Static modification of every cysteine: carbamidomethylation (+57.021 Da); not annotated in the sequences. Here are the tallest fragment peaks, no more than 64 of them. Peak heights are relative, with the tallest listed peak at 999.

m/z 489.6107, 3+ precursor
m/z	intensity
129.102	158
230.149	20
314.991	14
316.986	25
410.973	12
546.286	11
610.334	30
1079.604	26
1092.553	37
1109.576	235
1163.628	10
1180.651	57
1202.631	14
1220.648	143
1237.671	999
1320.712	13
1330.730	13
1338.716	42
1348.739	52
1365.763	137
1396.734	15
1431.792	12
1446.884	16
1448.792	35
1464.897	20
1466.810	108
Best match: TKGTSSFGKRRNK
Estimated confidence: fairly high
Modifications: none | Elemental formula: C61H107N23O19 | Calculated mass: 1465.8114 Da | Precursor mass error: -0.7 ppm | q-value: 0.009 | Source protein: Large ribosomal subunit protein eL37 (RPL37, P61927) | Protein positions: 2-14 | Observed mass: 1465.810 Da | Order not fixed by the main ion series: S5-N12
Identified fragments: y1-H2O (129.102), b2 (230.149), y11-H2O^2 (610.334), y9 (1079.604), y10-NH3 (1163.628), y10 (1180.651), y11-NH3 (1220.648), y11 (1237.671), b12 (1320.712), y12-NH3 (1348.739), y12 (1365.763), p (1466.810)

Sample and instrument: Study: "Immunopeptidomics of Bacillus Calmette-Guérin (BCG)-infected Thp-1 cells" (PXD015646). The study looks for mycobacterial peptides presented by HLA molecules on THP-1 macrophages infected with BCG, to find new tuberculosis vaccine antigens. HLA class I (W6/32) peptides were eluted from infected cells under several conditions (live or heat-killed BCG, with or without IFN-gamma plus anti-IL10, harvested at 1 or 7 days). Each sample was split into two HPLC fraction pools. Experimental condition: organism: Homo sapiens infected with Mycobacterium bovis BCG; strain: THP-1; material: macrophage-like cells (PMA-differentiated); treatment: infection with BCG-GFP; extract: HLA class I-bound peptides (W6/32 immunoprecipitation); fraction: pooled odd HPLC fractions. No protease digestion was performed before the peptides were measured. Instrument used: Orbitrap Fusion Lumos.